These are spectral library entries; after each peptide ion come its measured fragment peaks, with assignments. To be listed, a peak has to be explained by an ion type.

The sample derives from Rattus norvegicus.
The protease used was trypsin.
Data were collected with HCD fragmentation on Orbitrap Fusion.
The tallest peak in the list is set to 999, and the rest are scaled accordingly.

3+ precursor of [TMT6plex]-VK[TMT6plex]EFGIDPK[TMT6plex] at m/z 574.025
pic 230.170 / 450 (tag ion), pic 301.244 / 66 (a1), pic 329.239 / 66 (b1), pic 343.752 / 42 (b2++), pic 376.276 / 134 (y1), pic 408.274 / 144 (b3++)
pic 473.329 / 999 (y2), pic 481.808 / 78 (b4++), pic 510.319 / 158 (b5++), pic 566.861 / 42 (b6++), pic 588.355 / 32 (y3), pic 624.374 / 385 (b7++)
pic 686.497 / 25 (b2), pic 696.419 / 33 (y8++), pic 758.461 / 29 (y5), pic 815.540 / 35 (b3), pic 905.530 / 26 (y6), pic 934.612 / 20 (a4)
pic 962.607 / 28 (b4), pic 1019.630 / 52 (b5), pic 1247.742 / 96 (b7)
Confidence: firm, 99%

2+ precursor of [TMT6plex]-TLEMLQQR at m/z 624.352
pic 158.092 / 181 (y1-NH3), pic 175.119 / 458 (y1), pic 230.170 / 990 (tag ion), pic 243.134 / 103 (internal LE), pic 286.151 / 137 (y2-NH3), pic 303.177 / 88 (y2)
pic 303.223 / 153 (a1), pic 331.218 / 249 (b1), pic 374.175 / 94 (internal LEM), pic 414.210 / 59 (y3-NH3), pic 431.237 / 76 (y3), pic 444.302 / 165 (b2)
pic 544.320 / 69 (y4), pic 545.350 / 139 (a3), pic 573.345 / 999 (b3), pic 675.360 / 276 (y5), pic 676.390 / 126 (a4), pic 704.385 / 858 (b4)
pic 789.474 / 105 (a5), pic 804.402 / 133 (y6), pic 817.468 / 294 (b5), pic 917.485 / 189 (y7), pic 945.527 / 129 (b6)
Confidence: firm, 99%

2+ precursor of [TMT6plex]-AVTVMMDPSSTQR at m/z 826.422
pic 157.097 / 23 (internal PS-CO), pic 158.092 / 37 (y1-NH3), pic 175.119 / 211 (y1), pic 185.092 / 43 (internal PS), pic 230.170 / 668 (tag ion), pic 273.212 / 217 (a1)
pic 286.151 / 73 (y2-NH3), pic 300.119 / 26 (internal DPS), pic 301.207 / 385 (b1), pic 303.177 / 50 (y2), pic 372.281 / 124 (a2), pic 373.173 / 36 (internal PSST)
pic 378.116 / 24 (internal MMD), pic 387.199 / 40 (y3-NH3), pic 400.276 / 258 (b2), pic 473.329 / 100 (a3), pic 483.313 / 53 (b3-H2O), pic 501.230 / 26 (internal PSSTQ)
pic 501.324 / 228 (b3), pic 572.397 / 57 (a4), pic 582.382 / 50 (b4-H2O), pic 600.392 / 182 (b4), pic 657.331 / 102 (y6-H2O), pic 658.315 / 117 (y6-NH3)
pic 675.342 / 999 (y6), pic 731.433 / 177 (b5), pic 862.472 / 39 (b6), pic 977.499 / 177 (b7), pic 1052.451 / 33 (y9), pic 1151.523 / 24 (y10)
pic 1252.559 / 26 (y11)
Confidence: firm, 99%

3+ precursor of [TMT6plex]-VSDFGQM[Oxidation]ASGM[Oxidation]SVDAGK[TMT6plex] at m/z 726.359
pic 120.081 / 181 (F immonium), pic 186.087 / 75 (internal GQ), pic 191.085 / 44 (internal M[Oxidation]A-CO), pic 205.064 / 39 (internal GM[Oxidation]), pic 219.080 / 60 (internal M[Oxidation]A), pic 230.170 / 412 (tag ion)
pic 235.075 / 32 (internal M[Oxidation]S), pic 274.086 / 70 (internal SGM[Oxidation]-H2O), pic 292.096 / 54 (internal SGM[Oxidation]), pic 301.244 / 100 (a1), pic 329.239 / 156 (b1), pic 376.276 / 162 (y1)
pic 416.271 / 69 (b2), pic 433.298 / 502 (y2), pic 504.335 / 589 (y3), pic 531.298 / 999 (b3), pic 601.351 / 29 (y4-H2O), pic 619.362 / 721 (y4)
pic 650.372 / 78 (a4), pic 678.367 / 480 (b4), pic 718.430 / 165 (y5), pic 735.388 / 431 (b5), pic 787.452 / 39 (y6-H2O), pic 805.463 / 185 (y6)
pic 835.451 / 241 (a6), pic 845.435 / 35 (b6-H2O), pic 863.447 / 750 (b6), pic 888.499 / 49 (y7-CH4SO), pic 945.520 / 92 (y8-CH4SO), pic 946.483 / 145 (b7-CH4SO)
pic 1010.482 / 100 (b7), pic 1017.521 / 73 (b8-CH4SO), pic 1032.552 / 61 (y9-CH4SO), pic 1081.519 / 46 (b8), pic 1104.553 / 41 (b9-CH4SO)
Confidence: firm, 99%

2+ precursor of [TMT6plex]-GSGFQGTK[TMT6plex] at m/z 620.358
pic 120.081 / 53 (F immonium), pic 230.170 / 999 (tag ion), pic 259.197 / 80 (a1), pic 287.192 / 180 (b1), pic 346.229 / 156 (a2), pic 374.224 / 172 (b2)
pic 376.276 / 364 (y1), pic 403.251 / 70 (a3), pic 431.246 / 275 (b3), pic 477.324 / 165 (y2), pic 516.335 / 24 (y3-H2O), pic 534.346 / 486 (y3)
pic 550.320 / 407 (a4), pic 578.314 / 376 (b4), pic 611.354 / 108 (prec-H2O++), pic 611.846 / 77 (prec-NH3++), pic 644.393 / 44 (y4-H2O), pic 645.378 / 132 (y4-NH3)
pic 662.404 / 217 (y4), pic 678.378 / 196 (a5), pic 706.373 / 419 (b5), pic 735.399 / 38 (a6), pic 763.394 / 223 (b6), pic 809.472 / 98 (y5)
pic 836.447 / 139 (a7), pic 846.431 / 27 (b7-H2O), pic 864.442 / 161 (b7), pic 866.494 / 154 (y6), pic 953.526 / 143 (y7)
Confidence: firm, 99%

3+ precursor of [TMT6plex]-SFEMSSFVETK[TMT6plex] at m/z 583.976
pic 120.081 / 874 (F immonium), pic 201.123 / 76 (internal VE-CO), pic 229.118 / 46 (internal VE), pic 230.170 / 518 (tag ion), pic 317.203 / 100 (b1), pic 376.276 / 794 (y1)
pic 436.277 / 43 (a2), pic 464.271 / 170 (b2), pic 477.324 / 709 (y2), pic 565.319 / 119 (a3), pic 588.356 / 243 (y3-H2O), pic 593.314 / 999 (b3)
pic 606.367 / 859 (y3), pic 687.425 / 53 (y4-H2O), pic 696.359 / 57 (a4), pic 705.435 / 278 (y4), pic 724.354 / 348 (b4), pic 783.391 / 70 (a5)
pic 793.376 / 213 (b5-H2O), pic 811.386 / 319 (b5), pic 852.504 / 41 (y5), pic 870.423 / 179 (a6), pic 880.408 / 664 (b6-H2O), pic 898.418 / 500 (b6)
pic 1017.491 / 142 (a7), pic 1027.476 / 109 (b7-H2O), pic 1045.487 / 120 (b7)
Confidence: firm, 99%